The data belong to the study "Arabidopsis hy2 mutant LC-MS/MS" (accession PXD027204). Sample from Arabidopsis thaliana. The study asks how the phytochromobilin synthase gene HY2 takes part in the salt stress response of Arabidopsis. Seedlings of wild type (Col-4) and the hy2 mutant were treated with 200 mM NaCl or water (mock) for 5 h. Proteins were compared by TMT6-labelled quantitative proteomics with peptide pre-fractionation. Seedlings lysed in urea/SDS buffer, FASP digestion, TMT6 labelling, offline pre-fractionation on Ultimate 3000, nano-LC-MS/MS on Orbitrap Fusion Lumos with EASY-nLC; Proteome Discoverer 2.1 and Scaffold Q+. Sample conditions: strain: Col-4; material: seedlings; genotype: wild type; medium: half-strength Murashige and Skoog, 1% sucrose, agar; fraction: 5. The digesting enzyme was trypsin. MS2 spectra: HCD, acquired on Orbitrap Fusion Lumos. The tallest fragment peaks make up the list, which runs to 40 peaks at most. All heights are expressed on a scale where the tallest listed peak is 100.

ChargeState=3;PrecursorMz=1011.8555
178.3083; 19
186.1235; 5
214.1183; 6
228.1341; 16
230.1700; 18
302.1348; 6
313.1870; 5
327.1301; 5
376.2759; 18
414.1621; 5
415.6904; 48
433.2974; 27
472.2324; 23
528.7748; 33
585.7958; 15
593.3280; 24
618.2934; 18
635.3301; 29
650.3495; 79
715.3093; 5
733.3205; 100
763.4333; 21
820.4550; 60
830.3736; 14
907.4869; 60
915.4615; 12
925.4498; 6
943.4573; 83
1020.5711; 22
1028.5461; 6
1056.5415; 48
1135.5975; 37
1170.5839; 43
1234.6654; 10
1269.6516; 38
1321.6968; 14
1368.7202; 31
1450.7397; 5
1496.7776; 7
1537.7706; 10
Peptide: (tmt)-DGTDDPLLNVVQSESVDLSGLGC(cam)GK(tmt)
Conf.: 99%
Modifications: a TMT 6/10/11-plex tag on the N-terminus, carbamidomethylation on C23 and a TMT 6/10/11-plex tag on K25; Theoretical neutral mass: 3032.5378 Da; Mass error: +2.3 ppm; Bond coverage: 21 of 24; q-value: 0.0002; Order not fixed by the main ion series: D1-D4
Ions assigned: y1 at 376.28, y2 at 433.30, y3 at 593.33, y4 at 650.35, y5 at 763.43, y6 at 820.46, y7 at 907.49, y8 at 1020.57, y9 at 1135.60, y10 at 1234.67, y11 at 1321.70, y12 at 1450.74, y13 at 1537.77, b4 at 618.29, b5 at 733.32, b6 at 830.37, b7 at 943.46, b8 at 1056.54, b9 at 1170.58, b10 at 1269.65, b11 at 1368.72, b12 at 1496.78, b5-H2O at 715.31, b7-H2O at 925.45, a7 at 915.46, a8 at 1028.55, internal-NV-CO at 186.12, internal-NV at 214.12, internal-LN at 228.13, internal-SVD at 302.13, internal-NVV at 313.19, tag ion at 230.17